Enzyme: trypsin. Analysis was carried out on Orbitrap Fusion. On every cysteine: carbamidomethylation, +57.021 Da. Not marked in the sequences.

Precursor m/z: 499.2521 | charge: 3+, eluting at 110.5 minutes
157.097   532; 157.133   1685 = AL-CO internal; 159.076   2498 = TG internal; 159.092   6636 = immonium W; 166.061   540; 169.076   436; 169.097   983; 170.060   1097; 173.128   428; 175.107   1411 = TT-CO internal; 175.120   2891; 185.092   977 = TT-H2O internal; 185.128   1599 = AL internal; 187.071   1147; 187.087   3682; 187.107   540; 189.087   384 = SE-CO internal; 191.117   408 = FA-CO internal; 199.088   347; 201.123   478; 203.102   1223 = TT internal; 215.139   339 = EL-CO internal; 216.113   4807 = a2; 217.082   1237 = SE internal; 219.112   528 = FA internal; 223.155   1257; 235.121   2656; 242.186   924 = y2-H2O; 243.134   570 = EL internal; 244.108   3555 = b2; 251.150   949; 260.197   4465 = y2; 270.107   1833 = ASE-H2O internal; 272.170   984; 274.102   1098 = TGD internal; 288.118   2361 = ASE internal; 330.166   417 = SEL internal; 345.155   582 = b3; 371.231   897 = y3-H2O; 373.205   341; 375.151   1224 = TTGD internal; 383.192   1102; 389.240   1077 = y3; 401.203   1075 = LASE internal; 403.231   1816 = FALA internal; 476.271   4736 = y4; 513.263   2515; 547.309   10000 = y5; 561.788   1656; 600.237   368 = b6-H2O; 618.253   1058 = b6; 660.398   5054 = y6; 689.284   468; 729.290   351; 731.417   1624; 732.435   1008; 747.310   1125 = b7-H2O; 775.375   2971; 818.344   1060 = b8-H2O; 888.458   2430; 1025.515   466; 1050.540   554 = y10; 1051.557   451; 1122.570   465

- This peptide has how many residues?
  14 residues long.

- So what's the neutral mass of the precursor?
  Using (m/z − 1.00728) × 3, the mass is 1494.734 Da.

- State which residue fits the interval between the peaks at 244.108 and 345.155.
  Spacing 101.047 -> threonine (T), residue mass 101.048.

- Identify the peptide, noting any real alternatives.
  GWTTGDFALASELK (0.99)